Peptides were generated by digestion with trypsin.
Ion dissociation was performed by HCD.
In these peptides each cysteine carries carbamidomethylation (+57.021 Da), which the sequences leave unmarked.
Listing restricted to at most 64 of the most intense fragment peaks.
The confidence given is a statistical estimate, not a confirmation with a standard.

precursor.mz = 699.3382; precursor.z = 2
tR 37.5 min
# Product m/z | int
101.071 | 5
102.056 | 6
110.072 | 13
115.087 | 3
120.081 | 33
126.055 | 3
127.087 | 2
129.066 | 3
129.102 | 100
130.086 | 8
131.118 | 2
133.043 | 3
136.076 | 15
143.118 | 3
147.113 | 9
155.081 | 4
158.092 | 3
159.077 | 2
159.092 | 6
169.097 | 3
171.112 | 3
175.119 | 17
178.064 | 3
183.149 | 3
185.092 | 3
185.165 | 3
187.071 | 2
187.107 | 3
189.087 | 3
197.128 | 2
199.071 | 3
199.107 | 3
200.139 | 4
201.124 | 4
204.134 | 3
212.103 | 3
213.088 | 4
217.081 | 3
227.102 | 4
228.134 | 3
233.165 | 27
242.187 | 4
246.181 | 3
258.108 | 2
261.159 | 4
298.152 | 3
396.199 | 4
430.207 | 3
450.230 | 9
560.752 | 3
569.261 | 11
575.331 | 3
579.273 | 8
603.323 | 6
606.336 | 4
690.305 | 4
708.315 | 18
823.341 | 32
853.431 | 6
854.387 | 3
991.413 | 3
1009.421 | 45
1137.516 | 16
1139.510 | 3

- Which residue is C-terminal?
  Arginine, R.

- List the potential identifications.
  - FIKWDEETSSR | 99%

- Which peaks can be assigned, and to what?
  m/z 102.06: imm(E)
m/z 120.08: imm(F)
m/z 158.09: y1-NH3
m/z 159.09: imm(W)
m/z 175.12: y1
m/z 189.09: internal TS
m/z 233.17: a2
m/z 242.19: internal IK
m/z 261.16: b2
m/z 430.21: internal KWD
m/z 450.23: y4
m/z 560.75: y9-NH3^2
m/z 569.26: y9^2
m/z 575.33: b4
m/z 579.27: y5
m/z 690.31: y6-H2O
m/z 708.32: y6
m/z 823.34: y7
m/z 991.41: y8-H2O
m/z 1009.42: y8
m/z 1137.52: y9

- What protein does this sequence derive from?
  1-phosphatidylinositol 4,5-bisphosphate phosphodiesterase beta-3 (PLCB3, Q01970), residues 28 to 38.

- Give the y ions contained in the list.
  y1, y4, y5, y6, y7, y8 and y9.

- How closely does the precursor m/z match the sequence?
  m/z calculated: 699.3384. Resulting error: -0.3 ppm.